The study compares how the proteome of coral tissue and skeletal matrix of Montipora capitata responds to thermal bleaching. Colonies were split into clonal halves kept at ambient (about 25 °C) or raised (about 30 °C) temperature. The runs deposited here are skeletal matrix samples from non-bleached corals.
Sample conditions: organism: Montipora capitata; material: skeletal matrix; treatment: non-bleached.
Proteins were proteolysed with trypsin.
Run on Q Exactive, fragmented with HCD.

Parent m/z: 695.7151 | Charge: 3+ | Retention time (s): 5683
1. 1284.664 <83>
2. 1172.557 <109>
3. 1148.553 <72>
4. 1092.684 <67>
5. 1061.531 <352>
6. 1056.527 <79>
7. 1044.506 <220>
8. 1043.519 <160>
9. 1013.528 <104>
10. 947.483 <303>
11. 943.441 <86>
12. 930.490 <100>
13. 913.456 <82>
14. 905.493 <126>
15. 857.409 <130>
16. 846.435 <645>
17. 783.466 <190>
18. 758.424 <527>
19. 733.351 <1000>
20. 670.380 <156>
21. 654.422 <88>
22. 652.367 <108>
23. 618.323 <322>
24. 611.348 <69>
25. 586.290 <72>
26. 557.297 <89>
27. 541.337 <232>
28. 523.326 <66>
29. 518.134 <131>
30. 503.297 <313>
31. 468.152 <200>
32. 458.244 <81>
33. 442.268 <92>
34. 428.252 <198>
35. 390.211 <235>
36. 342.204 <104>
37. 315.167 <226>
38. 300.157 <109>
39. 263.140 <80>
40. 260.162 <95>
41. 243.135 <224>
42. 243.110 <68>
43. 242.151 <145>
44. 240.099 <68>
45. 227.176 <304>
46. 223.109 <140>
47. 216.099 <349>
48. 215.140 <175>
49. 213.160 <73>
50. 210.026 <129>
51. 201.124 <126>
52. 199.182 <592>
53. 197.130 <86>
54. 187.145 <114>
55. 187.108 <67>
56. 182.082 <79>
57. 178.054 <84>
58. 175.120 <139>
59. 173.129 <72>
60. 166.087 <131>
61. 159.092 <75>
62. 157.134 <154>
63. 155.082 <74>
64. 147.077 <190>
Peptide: LISQVLELQNTLDDLSQR (0.99)
Modifications: none
Elemental formula: C89H153N25O32
Precursor mass error: +5.8 ppm
Explained intensity: 67%
Bond coverage: 13 of 17
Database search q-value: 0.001
Precursor neutral mass: 2084.123 Da
Order taken from the database: S3-Q4, L8-Q9, S16-Q17
Peak labels: 173.129 [internal IS-CO] | 175.120 [y_1] | 187.145 [internal TL-CO] | 197.130 [internal TL-H2O] | 199.182 [a_2] | 201.124 [internal IS] | 213.160 [internal VL] | 215.140 [internal TL] | 216.099 [internal SQ] | 227.176 [b_2] | 242.151 [internal LQ] | 243.110 [internal QN] | 243.135 [internal LE] | 315.167 [internal SQV] | 342.204 [internal VLE] | 390.211 [y_3] | 428.252 [internal ISQV] | 442.268 [b_4] | 503.297 [y_4] | 523.326 [b_5-H2O] | 541.337 [b_5] | 586.290 [y_10-H2O++] | 618.323 [y_5] | 654.422 [b_6] | 733.351 [y_6] | 783.466 [b_7] | 846.435 [y_7] | 947.483 [y_8] | 1043.519 [y_9-H2O] | 1044.506 [y_9-NH3] | 1061.531 [y_9] | 1172.557 [y_10-NH3] | 1284.664 [y_11-H2O]